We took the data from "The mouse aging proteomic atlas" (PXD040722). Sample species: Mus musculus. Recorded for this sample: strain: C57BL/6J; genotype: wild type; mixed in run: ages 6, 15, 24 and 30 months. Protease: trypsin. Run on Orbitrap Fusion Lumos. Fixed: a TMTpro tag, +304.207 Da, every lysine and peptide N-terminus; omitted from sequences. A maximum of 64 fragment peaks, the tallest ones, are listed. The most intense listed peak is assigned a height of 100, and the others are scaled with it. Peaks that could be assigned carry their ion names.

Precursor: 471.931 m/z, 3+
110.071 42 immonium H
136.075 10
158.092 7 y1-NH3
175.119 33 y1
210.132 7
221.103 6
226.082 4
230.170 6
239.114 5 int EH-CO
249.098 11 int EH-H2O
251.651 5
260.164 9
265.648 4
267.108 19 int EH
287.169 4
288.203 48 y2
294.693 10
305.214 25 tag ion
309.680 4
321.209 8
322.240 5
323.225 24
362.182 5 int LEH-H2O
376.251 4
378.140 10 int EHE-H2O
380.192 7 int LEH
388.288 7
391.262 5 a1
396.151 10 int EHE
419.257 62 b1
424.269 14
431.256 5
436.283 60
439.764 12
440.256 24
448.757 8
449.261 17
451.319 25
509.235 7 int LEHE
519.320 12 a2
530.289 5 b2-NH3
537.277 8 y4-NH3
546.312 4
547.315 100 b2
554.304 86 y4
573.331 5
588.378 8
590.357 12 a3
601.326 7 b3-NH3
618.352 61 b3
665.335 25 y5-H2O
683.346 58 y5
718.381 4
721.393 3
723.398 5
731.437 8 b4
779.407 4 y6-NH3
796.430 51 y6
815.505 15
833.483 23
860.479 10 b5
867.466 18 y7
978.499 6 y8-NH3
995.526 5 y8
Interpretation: NQALEHELR (0.99)
Modifications: only the fixed ones
Chemical formula: C54[13C]7H101N17[15N]2O19
Calculated mass: 1412.7697 Da
Bond coverage: 7 of 8
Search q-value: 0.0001
From protein: NEDD4-binding protein 3 (N4bp3, Q8C7U1)
Residues: 511-519
Stretches of unproven order: H6-E7